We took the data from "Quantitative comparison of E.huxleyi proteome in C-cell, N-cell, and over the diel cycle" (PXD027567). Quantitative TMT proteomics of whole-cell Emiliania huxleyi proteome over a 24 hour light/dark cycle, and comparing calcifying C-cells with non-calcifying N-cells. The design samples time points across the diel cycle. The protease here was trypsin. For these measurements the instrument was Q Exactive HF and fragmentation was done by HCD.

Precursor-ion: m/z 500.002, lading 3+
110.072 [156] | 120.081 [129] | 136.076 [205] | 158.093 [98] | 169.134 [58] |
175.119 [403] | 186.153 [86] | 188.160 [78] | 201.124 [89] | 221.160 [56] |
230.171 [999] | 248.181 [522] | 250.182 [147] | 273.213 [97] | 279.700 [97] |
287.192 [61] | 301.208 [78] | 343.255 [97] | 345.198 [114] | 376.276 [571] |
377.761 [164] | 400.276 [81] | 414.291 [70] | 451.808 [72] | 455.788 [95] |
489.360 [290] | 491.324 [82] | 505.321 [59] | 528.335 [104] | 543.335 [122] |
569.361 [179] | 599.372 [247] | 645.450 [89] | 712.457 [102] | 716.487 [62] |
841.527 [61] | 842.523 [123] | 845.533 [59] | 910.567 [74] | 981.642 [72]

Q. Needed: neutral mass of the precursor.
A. 1496.984 Da, found by subtracting 1.00728 from the m/z and multiplying the difference by 3.

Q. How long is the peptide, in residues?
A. 10 residues in total.

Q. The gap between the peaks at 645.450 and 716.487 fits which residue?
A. gap=71.037; residue=alanine (A); residue mass=71.037

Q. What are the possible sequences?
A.
1. [TMT6plex]-LRSPVAGVLK[TMT6plex] - confident

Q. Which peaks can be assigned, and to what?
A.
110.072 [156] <unassigned> | 120.081 [129] <unassigned> | 136.076 [205] <unassigned> | 158.093 [98] <unassigned> | 169.134 [58] <unassigned> |
175.119 [403] <unassigned> | 186.153 [86] <unassigned> | 188.160 [78] <unassigned> | 201.124 [89] <unassigned> | 221.160 [56] <unassigned> |
230.171 [999] <intact tag> | 248.181 [522] <unassigned> | 250.182 [147] <b2++> | 273.213 [97] <unassigned> | 279.700 [97] <unassigned> |
287.192 [61] <unassigned> | 301.208 [78] <unassigned> | 343.255 [97] <b1> | 345.198 [114] <unassigned> | 376.276 [571] <y1> |
377.761 [164] <unassigned> | 400.276 [81] <unassigned> | 414.291 [70] <unassigned> | 451.808 [72] <unassigned> | 455.788 [95] <b7++> |
489.360 [290] <y2> | 491.324 [82] <unassigned> | 505.321 [59] <b8++> | 528.335 [104] <unassigned> | 543.335 [122] <unassigned> |
569.361 [179] <b3-NH3> | 599.372 [247] <unassigned> | 645.450 [89] <y4> | 712.457 [102] <unassigned> | 716.487 [62] <y5> |
841.527 [61] <unassigned> | 842.523 [123] <unassigned> | 845.533 [59] <unassigned> | 910.567 [74] <b7> | 981.642 [72] <unassigned>

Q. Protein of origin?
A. ATP-grasp domain-containing protein (EMIHUDRAFT_225047, R1FFF7), residues 382 to 391.